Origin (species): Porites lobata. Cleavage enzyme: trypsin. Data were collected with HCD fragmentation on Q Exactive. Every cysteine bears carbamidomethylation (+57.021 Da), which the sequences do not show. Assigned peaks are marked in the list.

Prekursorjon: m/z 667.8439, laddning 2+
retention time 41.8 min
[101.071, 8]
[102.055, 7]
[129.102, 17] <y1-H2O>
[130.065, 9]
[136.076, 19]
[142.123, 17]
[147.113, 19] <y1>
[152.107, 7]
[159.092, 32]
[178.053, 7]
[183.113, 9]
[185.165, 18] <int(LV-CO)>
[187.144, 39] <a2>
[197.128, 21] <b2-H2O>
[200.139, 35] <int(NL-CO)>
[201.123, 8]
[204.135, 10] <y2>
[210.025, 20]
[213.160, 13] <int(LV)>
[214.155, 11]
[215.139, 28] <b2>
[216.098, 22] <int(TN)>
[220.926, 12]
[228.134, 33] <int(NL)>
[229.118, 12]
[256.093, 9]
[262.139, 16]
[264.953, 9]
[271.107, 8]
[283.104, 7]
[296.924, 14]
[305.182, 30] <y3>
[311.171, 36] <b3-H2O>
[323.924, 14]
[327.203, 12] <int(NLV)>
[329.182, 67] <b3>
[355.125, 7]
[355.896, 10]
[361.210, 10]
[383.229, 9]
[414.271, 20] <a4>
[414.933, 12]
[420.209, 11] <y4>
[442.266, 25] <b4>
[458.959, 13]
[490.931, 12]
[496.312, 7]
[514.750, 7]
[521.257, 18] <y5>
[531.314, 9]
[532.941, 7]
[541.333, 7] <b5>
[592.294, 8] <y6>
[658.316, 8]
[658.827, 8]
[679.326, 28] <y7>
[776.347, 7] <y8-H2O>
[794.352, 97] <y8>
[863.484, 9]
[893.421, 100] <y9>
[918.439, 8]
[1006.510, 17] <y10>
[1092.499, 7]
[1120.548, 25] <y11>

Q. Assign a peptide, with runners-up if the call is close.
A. LTNLVDSATDTGK
Assignment confidence: almost certain, 99%
Other candidates: nothing close

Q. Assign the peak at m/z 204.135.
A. The ion y2 accounts for m/z 204.135: the last 2 residues (GK), charge 1+.